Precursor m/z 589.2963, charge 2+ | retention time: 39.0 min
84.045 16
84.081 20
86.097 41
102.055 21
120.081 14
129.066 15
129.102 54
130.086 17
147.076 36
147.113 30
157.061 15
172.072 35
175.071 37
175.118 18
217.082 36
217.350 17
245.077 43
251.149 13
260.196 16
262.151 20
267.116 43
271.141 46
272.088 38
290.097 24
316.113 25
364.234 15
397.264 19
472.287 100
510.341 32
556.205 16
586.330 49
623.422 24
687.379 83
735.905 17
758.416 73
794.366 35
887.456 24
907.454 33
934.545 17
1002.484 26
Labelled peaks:
immonium E-H2O	84.045
immonium K-NH3	84.081
immonium L/I	86.097
immonium E	102.055
immonium F	120.081
y1-H2O	129.102
y1-NH3	130.086
y1	147.113
b2	172.072
b3	271.141
y7	794.366
y8	907.454
Call: NGVIFQEGGEK
ID confidence: 90%
Mods: none; Formula: C51H80N14O18; Theoretical neutral mass: 1176.5775 Da; Explained intensity: 29%

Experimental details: Sample source (organism): Mus musculus. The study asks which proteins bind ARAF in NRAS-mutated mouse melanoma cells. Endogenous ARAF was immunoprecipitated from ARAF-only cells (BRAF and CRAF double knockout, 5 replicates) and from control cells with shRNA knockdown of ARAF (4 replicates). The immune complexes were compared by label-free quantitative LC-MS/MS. Recorded for this sample: strain: NRAS-mutated mouse melanoma cells; material: cultured melanoma cells; medium: HAM F-12 with 10% fetal bovine serum; extract: anti-ARAF immunoprecipitation, on-bead tryptic digest. The protease here was trypsin. The mass spectrometer used was Q Exactive HF-X, with HCD as the fragmentation method.